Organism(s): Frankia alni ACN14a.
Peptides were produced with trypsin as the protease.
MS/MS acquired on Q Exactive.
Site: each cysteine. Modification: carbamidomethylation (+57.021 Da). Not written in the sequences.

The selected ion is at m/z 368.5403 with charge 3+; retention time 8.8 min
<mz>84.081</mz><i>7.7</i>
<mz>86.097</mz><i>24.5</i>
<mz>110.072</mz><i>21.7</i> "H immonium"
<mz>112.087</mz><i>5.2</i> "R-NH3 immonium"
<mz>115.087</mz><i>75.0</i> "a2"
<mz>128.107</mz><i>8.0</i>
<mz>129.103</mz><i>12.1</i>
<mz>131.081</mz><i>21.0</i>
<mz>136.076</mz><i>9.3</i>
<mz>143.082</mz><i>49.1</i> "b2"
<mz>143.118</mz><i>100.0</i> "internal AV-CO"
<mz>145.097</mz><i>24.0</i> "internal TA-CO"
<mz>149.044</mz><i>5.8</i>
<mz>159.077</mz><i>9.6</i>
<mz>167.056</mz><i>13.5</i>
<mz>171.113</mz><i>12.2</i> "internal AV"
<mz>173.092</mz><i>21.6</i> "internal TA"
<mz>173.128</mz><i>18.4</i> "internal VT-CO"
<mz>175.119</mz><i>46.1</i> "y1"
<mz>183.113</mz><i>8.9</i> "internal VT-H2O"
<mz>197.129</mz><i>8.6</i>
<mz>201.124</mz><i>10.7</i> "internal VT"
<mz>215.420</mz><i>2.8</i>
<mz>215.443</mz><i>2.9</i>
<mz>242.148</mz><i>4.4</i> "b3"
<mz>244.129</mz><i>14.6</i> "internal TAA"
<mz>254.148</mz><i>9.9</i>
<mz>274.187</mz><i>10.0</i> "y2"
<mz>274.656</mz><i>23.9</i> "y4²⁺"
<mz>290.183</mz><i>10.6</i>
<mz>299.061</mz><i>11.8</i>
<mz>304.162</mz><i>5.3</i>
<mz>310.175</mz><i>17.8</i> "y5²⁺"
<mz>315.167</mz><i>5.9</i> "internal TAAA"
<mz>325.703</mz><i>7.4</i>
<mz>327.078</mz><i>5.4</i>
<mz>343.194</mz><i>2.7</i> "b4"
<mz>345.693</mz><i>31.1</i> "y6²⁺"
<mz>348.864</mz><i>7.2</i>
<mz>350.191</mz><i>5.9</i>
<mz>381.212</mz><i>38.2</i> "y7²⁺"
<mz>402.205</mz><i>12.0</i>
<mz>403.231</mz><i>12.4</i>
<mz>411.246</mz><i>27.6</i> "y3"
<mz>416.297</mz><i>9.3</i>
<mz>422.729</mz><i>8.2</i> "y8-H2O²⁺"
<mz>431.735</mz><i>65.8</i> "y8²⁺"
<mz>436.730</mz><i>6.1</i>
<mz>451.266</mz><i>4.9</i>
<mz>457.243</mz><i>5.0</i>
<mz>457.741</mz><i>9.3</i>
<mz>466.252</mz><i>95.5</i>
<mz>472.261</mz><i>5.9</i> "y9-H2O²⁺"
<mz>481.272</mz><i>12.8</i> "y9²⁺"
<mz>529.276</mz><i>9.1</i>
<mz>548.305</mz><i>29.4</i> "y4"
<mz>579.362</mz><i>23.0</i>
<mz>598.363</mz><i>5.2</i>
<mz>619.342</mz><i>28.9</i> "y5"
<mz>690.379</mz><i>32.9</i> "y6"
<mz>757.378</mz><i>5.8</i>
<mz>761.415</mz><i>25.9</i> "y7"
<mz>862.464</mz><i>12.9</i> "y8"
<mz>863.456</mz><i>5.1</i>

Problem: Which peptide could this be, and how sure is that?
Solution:
1. AAVTAAAHHVR | near certain

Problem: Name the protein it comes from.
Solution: Acyl-CoA dehydrogenase (Flavoprotein), adaptive response (Transcription activated by Ada) (aidB, Q0RSL7), residues 325 to 335.

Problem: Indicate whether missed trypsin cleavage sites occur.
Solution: None were missed.

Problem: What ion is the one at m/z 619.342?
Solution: It is y5 at m/z 619.342: the last 5 residues (AHHVR), charge 1+.

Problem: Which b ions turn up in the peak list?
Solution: b2, b3 and b4.